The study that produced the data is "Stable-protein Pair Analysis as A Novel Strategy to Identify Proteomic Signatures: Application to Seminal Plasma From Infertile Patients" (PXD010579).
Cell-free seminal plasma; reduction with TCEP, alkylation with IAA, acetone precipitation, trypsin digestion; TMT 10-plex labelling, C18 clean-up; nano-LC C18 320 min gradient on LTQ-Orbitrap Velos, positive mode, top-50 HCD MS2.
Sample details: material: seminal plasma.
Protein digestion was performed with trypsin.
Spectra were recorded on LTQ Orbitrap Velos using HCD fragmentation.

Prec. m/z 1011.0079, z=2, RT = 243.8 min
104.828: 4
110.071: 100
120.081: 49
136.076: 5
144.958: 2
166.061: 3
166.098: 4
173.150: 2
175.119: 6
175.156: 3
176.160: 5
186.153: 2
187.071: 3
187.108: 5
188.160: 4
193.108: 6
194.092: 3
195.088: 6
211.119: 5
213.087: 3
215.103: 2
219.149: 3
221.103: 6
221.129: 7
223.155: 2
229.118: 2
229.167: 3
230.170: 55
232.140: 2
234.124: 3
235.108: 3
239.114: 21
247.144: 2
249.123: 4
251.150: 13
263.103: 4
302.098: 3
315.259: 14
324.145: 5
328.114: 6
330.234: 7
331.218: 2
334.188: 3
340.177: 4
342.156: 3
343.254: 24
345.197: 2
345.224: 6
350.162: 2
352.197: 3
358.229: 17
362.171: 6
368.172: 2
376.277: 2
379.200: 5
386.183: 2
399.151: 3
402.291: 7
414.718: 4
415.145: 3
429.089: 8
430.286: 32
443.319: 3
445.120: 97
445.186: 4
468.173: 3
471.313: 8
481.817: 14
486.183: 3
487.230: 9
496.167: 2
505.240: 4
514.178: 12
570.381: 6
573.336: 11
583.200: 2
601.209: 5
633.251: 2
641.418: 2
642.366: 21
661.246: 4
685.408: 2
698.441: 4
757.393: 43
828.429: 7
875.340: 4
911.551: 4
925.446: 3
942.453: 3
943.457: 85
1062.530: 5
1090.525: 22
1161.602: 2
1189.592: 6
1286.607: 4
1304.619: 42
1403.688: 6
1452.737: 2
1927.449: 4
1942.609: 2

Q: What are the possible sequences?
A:
#1 [+229.1629]-LSPDDADFVDVLHTFT	99%

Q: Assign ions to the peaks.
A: 505.24 y4, 343.25 b1, 430.29 b2, 642.37 b4, 757.39 b5, 828.43 b6, 943.46 b7, 1090.53 b8, 1189.59 b9, 1304.62 b10, 1403.69 b11, 249.12 y2-H2O, 487.23 y4-H2O, 925.45 b7-H2O, 1286.61 b10-H2O, 315.26 a1, 402.29 a2, 1062.53 a8, 1161.60 a9, 187.07 internal DA, 187.11 internal VD-CO, 211.12 internal HT-CO, 213.09 internal PD, 215.10 internal VD, 219.15 internal FV-CO, 221.10 internal HT-H2O, 223.16 internal LH-CO, 235.11 internal DF-CO, 239.11 internal HT, 247.14 internal FV, 251.15 internal LH, 263.10 internal DF, 302.10 internal DDA, 328.11 internal PDD, 334.19 internal LHT-H2O, 352.20 internal LHT, 362.17 internal DFV, 368.17 internal HTF-H2O, 386.18 internal HTF, 399.15 internal PDDA, 415.15 internal SPDD, 514.18 internal PDDAD, 661.25 internal PDDADF, 110.07 immonium H, 120.08 immonium F, 230.17 whole tag

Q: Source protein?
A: Lipoprotein lipase (LPL, P06858), residues 198 to 213.

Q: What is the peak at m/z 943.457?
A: The peak at m/z 943.457 is the ion b7, which here means the first 7 residues (LSPDDAD), charge 1+.

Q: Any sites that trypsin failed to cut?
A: None present.